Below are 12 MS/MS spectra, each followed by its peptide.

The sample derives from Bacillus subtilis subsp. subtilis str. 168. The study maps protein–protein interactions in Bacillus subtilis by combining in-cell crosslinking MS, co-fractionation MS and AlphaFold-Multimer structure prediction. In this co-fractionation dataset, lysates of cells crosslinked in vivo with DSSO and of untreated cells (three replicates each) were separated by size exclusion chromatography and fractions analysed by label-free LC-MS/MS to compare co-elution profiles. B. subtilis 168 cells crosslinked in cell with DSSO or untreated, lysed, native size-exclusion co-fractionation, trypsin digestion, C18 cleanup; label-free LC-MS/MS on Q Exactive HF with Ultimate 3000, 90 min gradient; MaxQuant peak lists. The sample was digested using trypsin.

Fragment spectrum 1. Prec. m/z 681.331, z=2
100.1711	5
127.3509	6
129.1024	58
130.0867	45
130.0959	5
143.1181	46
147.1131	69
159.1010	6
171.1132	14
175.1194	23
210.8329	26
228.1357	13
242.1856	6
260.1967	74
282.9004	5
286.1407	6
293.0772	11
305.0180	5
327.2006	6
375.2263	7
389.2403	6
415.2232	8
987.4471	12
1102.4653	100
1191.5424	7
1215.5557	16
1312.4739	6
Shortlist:
- AVDAERETDDLK (confidence 90%)
PTMs: none; Calculated monoisotopic mass: 1360.6470 Da; Matched intensity: 78%
What each peak is: 1102.4653 [b10] | 260.1967 [y2] | 147.1131 [y1] | 129.1024 [y1-18] | 143.1181 [a2] | 130.0867 [y1-17] | 1215.5557 [b11] | 171.1132 [b2] | 987.4471 [b9] | 1191.5424 [y10] | 375.2263 [y3] | 242.1856 [y2-18] | 286.1407 [b3]

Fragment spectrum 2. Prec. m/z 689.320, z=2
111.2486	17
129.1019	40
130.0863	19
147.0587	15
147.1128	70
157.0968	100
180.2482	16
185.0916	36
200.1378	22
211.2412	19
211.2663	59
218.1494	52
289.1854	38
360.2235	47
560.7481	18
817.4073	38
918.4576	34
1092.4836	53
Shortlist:
- SPTC[+71.0371]TDQDVAAAK (confidence 90%)
What each peak is: 157.0968 [a2] | 147.1128 [y1] | 1092.4836 [y10] | 218.1494 [y2] | 360.2235 [y4] | 129.1019 [y1-18] | 289.1854 [y3] | 817.4073 [y8] | 185.0916 [b2] | 918.4576 [y9] | 200.1378 [y2-18] | 130.0863 [y1-17]

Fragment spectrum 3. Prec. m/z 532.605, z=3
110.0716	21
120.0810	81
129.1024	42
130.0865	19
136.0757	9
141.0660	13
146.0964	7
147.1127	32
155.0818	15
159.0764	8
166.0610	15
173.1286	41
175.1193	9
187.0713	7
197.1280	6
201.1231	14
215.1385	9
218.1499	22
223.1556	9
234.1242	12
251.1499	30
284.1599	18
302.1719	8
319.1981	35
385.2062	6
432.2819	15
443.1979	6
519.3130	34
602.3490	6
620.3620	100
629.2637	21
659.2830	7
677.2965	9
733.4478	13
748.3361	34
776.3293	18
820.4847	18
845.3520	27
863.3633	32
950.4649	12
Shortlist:
- ADDRNGFSITSLTAK (confidence 99%)
PTMs: none; Calculated monoisotopic mass: 1594.7951 Da; Matched intensity: 72%
What each peak is: 620.3620 [y6] | 120.0810 [F immonium] | 129.1024 [y1-18] | 319.1981 [y3] | 748.3361 [a7] | 519.3130 [y5] | 863.3633 [b8] | 147.1127 [y1] | 845.3520 [b8-18] | 218.1499 [y2] | 629.2637 [b6] | 130.0865 [y1-17] | 776.3293 [b7] | 820.4847 [y8] | 432.2819 [y4] | 201.1231 [y2-17] | 733.4478 [y7] | 215.1385 [int(IT)] | 302.1719 [y3-17] | 159.0764 [a2] | 187.0713 [b2] | 602.3490 [y6-18] | 197.1280 [int(IT-18)] | 443.1979 [int(DRNG)]

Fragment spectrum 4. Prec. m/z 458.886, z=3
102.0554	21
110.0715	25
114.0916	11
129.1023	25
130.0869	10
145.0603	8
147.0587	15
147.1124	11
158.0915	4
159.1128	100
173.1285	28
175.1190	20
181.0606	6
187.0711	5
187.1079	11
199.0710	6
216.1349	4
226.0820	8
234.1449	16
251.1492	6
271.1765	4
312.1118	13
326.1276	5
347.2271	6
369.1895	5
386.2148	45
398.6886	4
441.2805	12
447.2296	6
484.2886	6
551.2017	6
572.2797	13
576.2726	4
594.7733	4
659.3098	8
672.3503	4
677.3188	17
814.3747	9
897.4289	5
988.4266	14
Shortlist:
- SVTVC[+71.0371]HTESGQR (confidence 90%)
What each peak is: 159.1128 [a2] | 110.0715 [H immonium] | 102.0554 [E immonium] | 175.1190 [y1] | 677.3188 [y6] | 988.4266 [y8] | 312.1118 [int(C[+71.0371]H)] | 187.1079 [b2] | 814.3747 [y7] | 659.3098 [y6-18] | 145.0603 [int(SG)] | 447.2296 [y4] | 594.7733 [y10(2+)] | 576.2726 [y5] | 398.6886 [y7-18(2+)] | 158.0915 [y1-17]

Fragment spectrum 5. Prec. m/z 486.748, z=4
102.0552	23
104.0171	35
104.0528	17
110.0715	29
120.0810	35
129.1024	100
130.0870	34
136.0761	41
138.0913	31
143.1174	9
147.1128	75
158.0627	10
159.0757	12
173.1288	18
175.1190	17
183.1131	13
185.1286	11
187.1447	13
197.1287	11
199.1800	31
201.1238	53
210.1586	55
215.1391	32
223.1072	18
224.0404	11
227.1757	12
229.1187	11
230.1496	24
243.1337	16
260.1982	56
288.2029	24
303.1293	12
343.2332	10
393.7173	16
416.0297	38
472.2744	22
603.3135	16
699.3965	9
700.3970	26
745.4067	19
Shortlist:
- TKIEIDIENFDHNDIK (confidence 90%)
PTMs: none; Calculated monoisotopic mass: 1942.9636 Da; Matched intensity: 42%
What each peak is: 129.1024 [y1-18] | 147.1128 [y1] | 260.1982 [y2] | 120.0810 [F immonium] | 130.0870 [y1-17] | 110.0715 [H immonium] | 700.3970 [b6] | 230.1496 [b2] | 102.0552 [E immonium] | 472.2744 [b4] | 343.2332 [b3]

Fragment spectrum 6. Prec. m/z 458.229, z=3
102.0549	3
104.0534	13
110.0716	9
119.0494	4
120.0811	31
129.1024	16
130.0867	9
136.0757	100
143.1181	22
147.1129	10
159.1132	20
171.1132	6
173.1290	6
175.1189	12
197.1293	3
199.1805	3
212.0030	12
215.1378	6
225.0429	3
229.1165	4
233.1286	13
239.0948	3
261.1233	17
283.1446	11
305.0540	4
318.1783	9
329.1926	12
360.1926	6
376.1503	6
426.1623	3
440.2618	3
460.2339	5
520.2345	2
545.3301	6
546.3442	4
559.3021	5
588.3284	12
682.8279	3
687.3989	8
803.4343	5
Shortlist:
- YFDPYVMPGRK (confidence 90%)
PTMs: none; Calculated monoisotopic mass: 1371.6645 Da; Matched intensity: 60%
What each peak is: 136.0757 [Y immonium] | 120.0811 [F immonium] | 261.1233 [int(PY)] | 129.1024 [y1-18] | 233.1286 [int(PY-28)] | 104.0534 [M immonium] | 588.3284 [y5] | 283.1446 [a2] | 147.1129 [y1] | 130.0867 [y1-17] | 687.3989 [y6] | 360.1926 [int(PYV)] | 376.1503 [int(DPY)] | 440.2618 [y4-17] | 426.1623 [b3]

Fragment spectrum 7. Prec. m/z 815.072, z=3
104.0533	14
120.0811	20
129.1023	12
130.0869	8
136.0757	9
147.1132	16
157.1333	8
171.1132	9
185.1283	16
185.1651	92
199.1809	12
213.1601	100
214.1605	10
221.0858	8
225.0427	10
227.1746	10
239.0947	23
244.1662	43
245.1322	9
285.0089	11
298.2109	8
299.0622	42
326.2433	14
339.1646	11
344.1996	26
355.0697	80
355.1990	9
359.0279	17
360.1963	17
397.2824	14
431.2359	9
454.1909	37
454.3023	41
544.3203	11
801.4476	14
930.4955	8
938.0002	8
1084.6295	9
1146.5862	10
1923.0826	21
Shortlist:
- [-17.0265]-QLNDAPC[+71.0371]GFLALSEEGSIIAANR (confidence 90%)
What each peak is: 454.1909 [b4] | 120.0811 [F immonium] | 360.1963 [y3] | 801.4476 [y8] | 339.1646 [b3] | 544.3203 [y5] | 1146.5862 [y11] | 431.2359 [y4] | 930.4955 [y9]

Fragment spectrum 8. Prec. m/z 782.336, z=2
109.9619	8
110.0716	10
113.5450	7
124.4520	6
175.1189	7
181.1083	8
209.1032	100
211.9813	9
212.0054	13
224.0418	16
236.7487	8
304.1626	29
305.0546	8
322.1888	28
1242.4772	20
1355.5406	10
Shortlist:
- AHLYC[+71.0371]DFHSDER (confidence 90%)
What each peak is: 209.1032 [b2] | 304.1626 [y2] | 322.1888 [b3] | 1242.4772 [y9] | 110.0716 [H immonium] | 181.1083 [a2] | 175.1189 [y1]

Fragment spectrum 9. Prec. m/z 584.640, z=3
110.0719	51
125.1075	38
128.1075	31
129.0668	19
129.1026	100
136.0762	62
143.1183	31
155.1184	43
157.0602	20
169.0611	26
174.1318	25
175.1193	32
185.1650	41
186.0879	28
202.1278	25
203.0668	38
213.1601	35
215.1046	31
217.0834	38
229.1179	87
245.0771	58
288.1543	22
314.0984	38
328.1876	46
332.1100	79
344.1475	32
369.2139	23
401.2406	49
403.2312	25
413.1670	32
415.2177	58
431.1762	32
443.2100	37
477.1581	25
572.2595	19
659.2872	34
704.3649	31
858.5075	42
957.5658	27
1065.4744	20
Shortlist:
- GQDNGSVHVAATIVVER (confidence 90%)
PTMs: none; Calculated monoisotopic mass: 1750.8962 Da; Matched intensity: 13%
What each peak is: 110.0719 [H immonium] | 858.5075 [y8] | 175.1193 [y1] | 186.0879 [b2] | 169.0611 [b2-17] | 403.2312 [y3]

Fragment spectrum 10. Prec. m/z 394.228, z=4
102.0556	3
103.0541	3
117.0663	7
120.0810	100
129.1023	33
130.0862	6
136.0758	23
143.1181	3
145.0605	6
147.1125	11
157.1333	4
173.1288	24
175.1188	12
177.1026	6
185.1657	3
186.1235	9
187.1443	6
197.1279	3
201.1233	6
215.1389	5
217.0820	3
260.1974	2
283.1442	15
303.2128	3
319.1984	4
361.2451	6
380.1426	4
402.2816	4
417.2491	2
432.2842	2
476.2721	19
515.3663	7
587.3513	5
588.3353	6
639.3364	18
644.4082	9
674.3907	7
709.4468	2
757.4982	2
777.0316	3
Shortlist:
- SGVGKSETALELVKR (confidence 99%)
PTMs: none; Calculated monoisotopic mass: 1572.8835 Da; Matched intensity: 13%
What each peak is: 175.1188 [y1] | 644.4082 [y5] | 515.3663 [y4] | 117.0663 [a2] | 145.0605 [b2] | 402.2816 [y3] | 102.0556 [E immonium] | 303.2128 [y2] | 757.4982 [y6]

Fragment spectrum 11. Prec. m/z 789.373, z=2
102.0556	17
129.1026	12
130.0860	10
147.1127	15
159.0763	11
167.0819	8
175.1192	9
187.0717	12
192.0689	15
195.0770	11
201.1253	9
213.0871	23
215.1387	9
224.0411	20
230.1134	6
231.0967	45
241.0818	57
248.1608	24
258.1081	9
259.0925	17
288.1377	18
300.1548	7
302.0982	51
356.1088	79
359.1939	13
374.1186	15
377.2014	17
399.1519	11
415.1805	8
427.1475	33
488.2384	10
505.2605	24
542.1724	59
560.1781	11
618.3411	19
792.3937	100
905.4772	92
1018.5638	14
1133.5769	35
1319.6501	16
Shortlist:
- EEDADIIC[+71.0371]LQETK (confidence 90%)
What each peak is: 792.3937 [y6] | 905.4772 [y7] | 356.1088 [b3-18] | 542.1724 [b5-18] | 241.0818 [b2-18] | 302.0982 [int(DAD)] | 231.0967 [a2] | 1133.5769 [y9] | 427.1475 [b4-18] | 248.1608 [y2] | 505.2605 [y4] | 618.3411 [y5] | 288.1377 [int(IC[+71.0371])] | 259.0925 [b2] | 102.0556 [a1] | 377.2014 [y3] | 1319.6501 [y11] | 374.1186 [b3] | 147.1127 [y1] | 1018.5638 [y8] | 359.1939 [y3-18] | 187.0717 [int(DA)] | 129.1026 [y1-18] | 159.0763 [int(DA-28)] | 560.1781 [b5] | 488.2384 [y4-17] | 130.0860 [y1-17] | 258.1081 [int(QE)] | 415.1805 [int(DADI)] | 300.1548 [int(ADI)] | 230.1134 [int(QE-28)]

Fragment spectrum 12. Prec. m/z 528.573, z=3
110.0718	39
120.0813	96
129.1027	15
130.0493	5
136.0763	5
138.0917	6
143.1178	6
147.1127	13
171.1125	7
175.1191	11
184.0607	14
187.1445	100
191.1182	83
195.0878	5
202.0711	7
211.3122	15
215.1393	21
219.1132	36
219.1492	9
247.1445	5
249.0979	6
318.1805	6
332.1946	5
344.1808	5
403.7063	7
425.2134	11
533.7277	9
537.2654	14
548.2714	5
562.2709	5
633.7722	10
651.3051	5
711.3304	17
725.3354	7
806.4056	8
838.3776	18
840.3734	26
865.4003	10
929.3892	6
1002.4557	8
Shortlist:
- AFVAEHGM[Oxidation]YHSYR (confidence 99%)
PTMs: oxidation on M8; Calculated monoisotopic mass: 1582.6987 Da; Matched intensity: 53%
What each peak is: 120.0813 [F immonium] | 191.1182 [a2] | 110.0718 [H immonium] | 219.1132 [b2] | 425.2134 [y3] | 175.1191 [y1] | 633.7722 [y10(2+)] | 219.1492 [int(FV-28)] | 533.7277 [y8(2+)] | 1002.4557 [y8-64] | 171.1125 [int(VA)] | 725.3354 [y5] | 929.3892 [y7] | 318.1805 [b3] | 143.1178 [int(VA-28)] | 562.2709 [y4] | 247.1445 [int(FV)] | 195.0878 [int(HG)] | 136.0763 [Y immonium]